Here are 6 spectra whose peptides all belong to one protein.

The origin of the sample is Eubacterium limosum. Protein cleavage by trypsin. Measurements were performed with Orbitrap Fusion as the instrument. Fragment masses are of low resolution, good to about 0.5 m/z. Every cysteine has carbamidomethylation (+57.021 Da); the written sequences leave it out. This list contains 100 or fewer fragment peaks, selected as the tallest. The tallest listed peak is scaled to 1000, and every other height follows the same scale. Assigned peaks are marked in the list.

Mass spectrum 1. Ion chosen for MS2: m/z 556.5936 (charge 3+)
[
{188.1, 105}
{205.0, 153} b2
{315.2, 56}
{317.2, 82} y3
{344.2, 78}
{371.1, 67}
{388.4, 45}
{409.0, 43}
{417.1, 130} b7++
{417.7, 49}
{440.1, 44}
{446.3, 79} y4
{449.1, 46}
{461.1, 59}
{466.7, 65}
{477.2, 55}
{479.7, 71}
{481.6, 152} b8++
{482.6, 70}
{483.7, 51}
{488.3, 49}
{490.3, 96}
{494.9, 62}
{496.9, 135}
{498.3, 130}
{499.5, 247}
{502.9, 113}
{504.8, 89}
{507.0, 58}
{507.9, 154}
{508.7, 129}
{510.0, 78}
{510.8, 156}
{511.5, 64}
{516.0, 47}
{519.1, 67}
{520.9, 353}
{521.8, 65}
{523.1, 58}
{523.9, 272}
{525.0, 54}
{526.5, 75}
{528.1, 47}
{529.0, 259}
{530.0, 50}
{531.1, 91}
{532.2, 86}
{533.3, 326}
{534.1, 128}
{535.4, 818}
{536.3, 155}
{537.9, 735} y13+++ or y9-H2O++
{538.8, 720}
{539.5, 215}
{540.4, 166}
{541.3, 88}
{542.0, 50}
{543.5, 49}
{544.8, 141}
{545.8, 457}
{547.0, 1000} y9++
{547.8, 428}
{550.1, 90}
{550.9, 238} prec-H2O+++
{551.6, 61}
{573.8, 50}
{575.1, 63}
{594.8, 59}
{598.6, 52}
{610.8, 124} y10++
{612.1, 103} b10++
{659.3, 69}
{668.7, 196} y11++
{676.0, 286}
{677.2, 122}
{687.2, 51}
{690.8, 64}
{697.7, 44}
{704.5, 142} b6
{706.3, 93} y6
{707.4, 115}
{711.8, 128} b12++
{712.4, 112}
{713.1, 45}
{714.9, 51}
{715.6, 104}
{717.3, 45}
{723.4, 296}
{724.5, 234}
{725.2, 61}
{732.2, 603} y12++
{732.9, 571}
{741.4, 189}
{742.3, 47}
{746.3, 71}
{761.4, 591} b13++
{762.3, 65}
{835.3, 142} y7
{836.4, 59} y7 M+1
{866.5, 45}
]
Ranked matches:
1. GM[Oxidation]QDKQEEM[Oxidation]LEAVK, probability 99%

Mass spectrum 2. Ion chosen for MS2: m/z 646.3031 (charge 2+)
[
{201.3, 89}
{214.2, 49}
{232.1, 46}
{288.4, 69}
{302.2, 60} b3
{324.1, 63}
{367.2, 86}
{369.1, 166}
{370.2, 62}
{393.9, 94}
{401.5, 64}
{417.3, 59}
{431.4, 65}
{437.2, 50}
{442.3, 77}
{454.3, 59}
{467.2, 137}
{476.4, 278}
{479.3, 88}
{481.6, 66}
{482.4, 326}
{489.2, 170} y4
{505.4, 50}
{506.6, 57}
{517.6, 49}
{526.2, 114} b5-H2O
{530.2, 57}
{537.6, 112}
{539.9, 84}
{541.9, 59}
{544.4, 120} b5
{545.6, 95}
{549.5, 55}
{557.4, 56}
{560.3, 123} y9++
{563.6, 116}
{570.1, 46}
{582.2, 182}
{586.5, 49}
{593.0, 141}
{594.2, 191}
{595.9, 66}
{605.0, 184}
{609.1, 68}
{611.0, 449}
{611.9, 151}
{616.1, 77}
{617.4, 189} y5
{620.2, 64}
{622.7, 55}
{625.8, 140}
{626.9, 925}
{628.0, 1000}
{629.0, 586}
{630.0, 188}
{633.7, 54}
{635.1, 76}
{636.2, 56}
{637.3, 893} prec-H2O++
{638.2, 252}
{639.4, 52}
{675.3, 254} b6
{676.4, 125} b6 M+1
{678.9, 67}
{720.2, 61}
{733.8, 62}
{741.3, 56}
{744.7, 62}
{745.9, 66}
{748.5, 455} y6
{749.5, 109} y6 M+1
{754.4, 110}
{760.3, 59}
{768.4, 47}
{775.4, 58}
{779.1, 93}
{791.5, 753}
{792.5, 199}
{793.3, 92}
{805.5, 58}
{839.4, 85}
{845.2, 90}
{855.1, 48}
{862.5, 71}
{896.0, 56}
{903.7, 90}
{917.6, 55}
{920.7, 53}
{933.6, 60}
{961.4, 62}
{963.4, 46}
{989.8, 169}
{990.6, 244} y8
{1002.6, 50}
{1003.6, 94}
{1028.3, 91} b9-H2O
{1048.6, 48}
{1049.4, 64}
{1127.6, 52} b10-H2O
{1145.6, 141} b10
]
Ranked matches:
1. DGEELMQWGVK, probability 99%

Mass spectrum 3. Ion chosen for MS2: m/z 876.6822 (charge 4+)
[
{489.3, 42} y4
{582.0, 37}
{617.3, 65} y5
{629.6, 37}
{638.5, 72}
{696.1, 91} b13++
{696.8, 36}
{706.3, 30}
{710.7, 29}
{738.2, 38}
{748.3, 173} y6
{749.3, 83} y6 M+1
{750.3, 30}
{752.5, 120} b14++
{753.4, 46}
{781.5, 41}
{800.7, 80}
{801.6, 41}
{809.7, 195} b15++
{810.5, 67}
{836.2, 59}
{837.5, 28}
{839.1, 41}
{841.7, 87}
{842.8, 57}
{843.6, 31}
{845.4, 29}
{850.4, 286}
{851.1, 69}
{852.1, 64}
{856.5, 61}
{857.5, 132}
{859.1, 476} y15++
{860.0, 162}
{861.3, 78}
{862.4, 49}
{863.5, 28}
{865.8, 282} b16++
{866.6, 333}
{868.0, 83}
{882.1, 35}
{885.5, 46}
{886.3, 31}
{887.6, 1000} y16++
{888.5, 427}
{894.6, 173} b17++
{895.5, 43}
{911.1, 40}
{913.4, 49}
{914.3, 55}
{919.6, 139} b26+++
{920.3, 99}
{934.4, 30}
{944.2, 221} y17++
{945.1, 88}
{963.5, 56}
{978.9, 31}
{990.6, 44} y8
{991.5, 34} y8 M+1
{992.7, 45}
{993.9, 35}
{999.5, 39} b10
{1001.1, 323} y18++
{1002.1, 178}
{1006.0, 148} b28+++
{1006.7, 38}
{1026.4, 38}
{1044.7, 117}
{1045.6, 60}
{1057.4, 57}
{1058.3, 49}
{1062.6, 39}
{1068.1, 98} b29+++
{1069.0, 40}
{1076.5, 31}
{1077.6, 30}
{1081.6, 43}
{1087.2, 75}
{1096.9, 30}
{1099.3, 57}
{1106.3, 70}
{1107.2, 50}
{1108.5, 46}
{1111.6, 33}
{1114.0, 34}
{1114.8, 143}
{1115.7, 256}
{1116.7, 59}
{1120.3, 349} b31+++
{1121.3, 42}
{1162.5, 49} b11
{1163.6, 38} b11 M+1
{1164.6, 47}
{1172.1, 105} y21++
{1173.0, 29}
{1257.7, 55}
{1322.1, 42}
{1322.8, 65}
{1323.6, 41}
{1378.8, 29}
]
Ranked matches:
1. AKEQLDAGADYLDLNIGPAEKDGEELMQWGVK, probability 99%

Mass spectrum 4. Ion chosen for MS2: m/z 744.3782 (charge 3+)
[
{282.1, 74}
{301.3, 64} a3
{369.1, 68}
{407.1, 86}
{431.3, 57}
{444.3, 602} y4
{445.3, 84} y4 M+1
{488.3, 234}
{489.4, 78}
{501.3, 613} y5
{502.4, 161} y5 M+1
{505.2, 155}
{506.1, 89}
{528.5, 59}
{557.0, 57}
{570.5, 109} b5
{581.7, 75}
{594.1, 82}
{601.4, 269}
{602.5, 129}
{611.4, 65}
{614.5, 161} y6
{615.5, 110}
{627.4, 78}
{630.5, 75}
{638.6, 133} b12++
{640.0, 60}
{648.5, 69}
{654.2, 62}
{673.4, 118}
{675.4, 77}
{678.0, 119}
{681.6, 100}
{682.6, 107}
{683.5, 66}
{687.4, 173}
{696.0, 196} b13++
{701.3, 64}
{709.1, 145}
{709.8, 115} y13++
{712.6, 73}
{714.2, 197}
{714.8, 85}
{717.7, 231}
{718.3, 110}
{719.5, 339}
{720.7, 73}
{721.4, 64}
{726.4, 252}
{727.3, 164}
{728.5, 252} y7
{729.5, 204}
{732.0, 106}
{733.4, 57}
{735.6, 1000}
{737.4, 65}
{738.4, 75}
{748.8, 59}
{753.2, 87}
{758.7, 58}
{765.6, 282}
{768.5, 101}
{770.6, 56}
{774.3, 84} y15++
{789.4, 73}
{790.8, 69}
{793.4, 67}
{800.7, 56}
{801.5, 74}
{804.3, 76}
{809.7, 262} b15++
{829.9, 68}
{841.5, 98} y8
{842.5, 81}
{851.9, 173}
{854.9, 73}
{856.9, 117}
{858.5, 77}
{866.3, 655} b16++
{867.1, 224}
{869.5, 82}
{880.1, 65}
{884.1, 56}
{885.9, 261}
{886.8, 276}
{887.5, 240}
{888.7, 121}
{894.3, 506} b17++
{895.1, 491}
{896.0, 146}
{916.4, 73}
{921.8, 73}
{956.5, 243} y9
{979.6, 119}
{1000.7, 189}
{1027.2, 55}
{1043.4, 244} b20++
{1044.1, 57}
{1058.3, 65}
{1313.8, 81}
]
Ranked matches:
1. AKEQLDAGADYLDLNIGPAEK, probability 99%

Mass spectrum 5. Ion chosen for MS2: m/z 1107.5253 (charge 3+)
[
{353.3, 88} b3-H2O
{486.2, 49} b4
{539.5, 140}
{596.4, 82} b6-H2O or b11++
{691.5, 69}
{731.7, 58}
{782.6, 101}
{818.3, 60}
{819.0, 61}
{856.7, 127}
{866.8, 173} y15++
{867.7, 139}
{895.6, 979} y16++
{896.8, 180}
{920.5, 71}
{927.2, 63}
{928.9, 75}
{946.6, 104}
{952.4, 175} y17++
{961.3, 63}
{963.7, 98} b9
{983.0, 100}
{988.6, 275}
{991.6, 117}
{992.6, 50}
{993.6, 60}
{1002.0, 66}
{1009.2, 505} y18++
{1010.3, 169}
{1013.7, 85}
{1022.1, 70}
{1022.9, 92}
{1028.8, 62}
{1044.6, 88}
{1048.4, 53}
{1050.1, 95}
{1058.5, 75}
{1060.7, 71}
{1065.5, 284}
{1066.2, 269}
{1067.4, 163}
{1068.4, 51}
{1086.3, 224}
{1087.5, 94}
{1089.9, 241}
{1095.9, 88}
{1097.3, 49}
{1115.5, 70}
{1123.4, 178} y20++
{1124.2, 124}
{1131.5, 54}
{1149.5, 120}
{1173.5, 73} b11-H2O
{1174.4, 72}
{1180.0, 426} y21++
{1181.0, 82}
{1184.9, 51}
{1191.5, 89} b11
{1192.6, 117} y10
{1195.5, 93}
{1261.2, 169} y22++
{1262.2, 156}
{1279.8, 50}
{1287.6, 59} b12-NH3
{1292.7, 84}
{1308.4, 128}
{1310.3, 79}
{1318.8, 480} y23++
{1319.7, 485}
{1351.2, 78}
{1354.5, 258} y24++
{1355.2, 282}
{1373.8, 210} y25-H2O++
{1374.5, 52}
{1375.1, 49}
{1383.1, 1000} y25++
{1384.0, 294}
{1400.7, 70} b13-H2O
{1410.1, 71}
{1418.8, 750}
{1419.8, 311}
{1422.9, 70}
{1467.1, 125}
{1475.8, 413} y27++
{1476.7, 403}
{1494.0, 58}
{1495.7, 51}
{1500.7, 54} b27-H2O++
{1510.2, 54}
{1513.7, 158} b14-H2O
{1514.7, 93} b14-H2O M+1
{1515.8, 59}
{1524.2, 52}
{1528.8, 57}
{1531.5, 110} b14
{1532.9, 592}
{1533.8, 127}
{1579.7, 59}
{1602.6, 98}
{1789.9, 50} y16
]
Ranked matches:
1. EQLDAGADYLDLNIGPAEKDGEELM[Oxidation]QWGVK, probability 98%

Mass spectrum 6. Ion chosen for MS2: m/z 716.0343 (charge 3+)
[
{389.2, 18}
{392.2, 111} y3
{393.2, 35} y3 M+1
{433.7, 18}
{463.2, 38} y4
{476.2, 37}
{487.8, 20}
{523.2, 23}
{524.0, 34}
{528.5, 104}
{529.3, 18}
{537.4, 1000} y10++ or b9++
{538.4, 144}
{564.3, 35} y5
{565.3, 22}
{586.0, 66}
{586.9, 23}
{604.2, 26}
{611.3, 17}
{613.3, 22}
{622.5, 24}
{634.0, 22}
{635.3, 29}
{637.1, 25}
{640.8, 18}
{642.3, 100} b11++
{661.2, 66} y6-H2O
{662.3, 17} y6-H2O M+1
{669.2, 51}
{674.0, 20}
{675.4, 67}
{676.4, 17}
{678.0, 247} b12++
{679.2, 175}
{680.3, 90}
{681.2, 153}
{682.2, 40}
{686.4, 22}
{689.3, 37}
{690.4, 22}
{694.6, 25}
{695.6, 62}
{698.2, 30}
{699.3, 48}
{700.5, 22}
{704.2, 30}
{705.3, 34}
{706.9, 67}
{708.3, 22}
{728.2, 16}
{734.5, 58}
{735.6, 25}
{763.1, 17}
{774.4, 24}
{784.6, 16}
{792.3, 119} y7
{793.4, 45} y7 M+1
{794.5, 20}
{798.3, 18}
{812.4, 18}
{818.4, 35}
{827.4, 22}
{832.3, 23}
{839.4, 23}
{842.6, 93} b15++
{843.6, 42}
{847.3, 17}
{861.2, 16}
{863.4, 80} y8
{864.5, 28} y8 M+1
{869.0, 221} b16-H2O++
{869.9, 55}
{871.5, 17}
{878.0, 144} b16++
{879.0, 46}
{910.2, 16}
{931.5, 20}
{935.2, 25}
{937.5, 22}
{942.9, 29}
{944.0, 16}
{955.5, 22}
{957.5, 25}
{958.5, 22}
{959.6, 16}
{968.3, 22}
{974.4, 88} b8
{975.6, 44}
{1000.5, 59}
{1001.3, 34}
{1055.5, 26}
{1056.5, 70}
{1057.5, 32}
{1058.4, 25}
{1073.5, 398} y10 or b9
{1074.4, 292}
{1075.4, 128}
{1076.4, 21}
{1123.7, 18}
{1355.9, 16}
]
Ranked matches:
1. LLQENFDNVPLALDTANMK, probability 99%

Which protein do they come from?
Carbon monoxide dehydrogenase (acsE, A0A0U3EME7).

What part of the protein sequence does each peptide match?
AKEQLDAGADYLDLNIGPAEK (34-54), AKEQLDAGADYLDLNIGPAEKDGEELMQWGVK (34-65), EQLDAGADYLDLNIGPAEKDGEELMQWGVK (36-65), DGEELMQWGVK (55-65), LLQENFDNVPLALDTANMK (66-84), GMQDKQEEMLEAVK (172-185).

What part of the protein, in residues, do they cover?
Covered: 65 of 261 residues = 25%.